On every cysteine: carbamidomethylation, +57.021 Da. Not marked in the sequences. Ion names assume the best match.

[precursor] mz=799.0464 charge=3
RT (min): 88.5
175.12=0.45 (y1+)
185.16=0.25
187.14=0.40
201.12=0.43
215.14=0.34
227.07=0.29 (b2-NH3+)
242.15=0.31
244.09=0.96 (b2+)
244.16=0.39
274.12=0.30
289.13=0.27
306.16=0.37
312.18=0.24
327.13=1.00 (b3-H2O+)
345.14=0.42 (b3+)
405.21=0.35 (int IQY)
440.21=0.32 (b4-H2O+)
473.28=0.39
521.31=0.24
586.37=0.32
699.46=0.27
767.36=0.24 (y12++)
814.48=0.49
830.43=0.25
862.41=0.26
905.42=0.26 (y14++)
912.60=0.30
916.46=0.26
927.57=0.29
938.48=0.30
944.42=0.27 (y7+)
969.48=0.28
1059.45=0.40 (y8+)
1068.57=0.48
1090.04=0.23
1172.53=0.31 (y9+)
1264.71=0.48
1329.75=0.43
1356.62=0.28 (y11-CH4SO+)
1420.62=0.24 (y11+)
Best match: DQTIQYILTM[+15.9949]IDDM[+15.9949]LQEHR
Estimated confidence: almost certain
Competing matches: none
Mods: oxidation on M10 and oxidation on M14
Monoisotopic mass: 2394.1195 Da
Matched intensity: 40%
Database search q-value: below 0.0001
Source protein: ATPase V1 complex subunit H C-terminal domain-containing protein (100121857, A0A7M7HED7)
Position in protein: 95-113
Protein's organism: Nasonia vitripennis

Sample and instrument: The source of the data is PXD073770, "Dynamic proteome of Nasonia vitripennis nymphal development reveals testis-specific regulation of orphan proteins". Material from Nasonia vitripennis was analysed. Digestion was done with trypsin. Acquisition instrument: Q Exactive HF.